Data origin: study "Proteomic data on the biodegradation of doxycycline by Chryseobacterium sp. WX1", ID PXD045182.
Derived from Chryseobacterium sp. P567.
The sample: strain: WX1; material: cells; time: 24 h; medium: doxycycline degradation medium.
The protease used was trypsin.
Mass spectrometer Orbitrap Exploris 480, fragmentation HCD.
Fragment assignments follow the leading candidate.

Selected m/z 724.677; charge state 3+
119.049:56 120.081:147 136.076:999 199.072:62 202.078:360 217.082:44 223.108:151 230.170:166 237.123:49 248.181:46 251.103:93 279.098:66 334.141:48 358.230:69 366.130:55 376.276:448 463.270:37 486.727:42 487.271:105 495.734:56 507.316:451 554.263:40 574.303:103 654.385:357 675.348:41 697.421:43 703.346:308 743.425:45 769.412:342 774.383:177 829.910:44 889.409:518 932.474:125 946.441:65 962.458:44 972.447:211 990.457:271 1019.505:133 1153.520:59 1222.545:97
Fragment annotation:
376.276,y1 +K[+229.1629]
507.316,y2 +M
654.385,y3 +F
769.412,y4 +D
932.474,y5 +Y
1019.505,y6 +S
358.230,b1 +[+229.1629]-Q
487.271,b2 +E
574.303,b3 +S
703.346,b4 +E
774.383,b5 +A
889.409,b6 +D
990.457,b7 +T
1153.520,b8 +Y
972.447,b7-H2O
1222.545,b9-H2O
675.348,a4
962.458,a7
199.072,internal ES-H2O
217.082,internal ES
223.108,internal YS-CO
251.103,internal YS
279.098,internal YD
366.130,internal SYD
120.081,immonium F
136.076,immonium Y
230.170,intact tag
Proposed peptides:
#1 [+229.1629]-QESEADTYSYDFMK[+229.1629] (confidence 99%)
PTMs: a TMT 6/10/11-plex tag on the N-terminus and a TMT 6/10/11-plex tag on K14
Monoisotopic mass: 2171.0134 Da
Share of listed intensity explained: 86%
Measured neutral mass: 2171.009 Da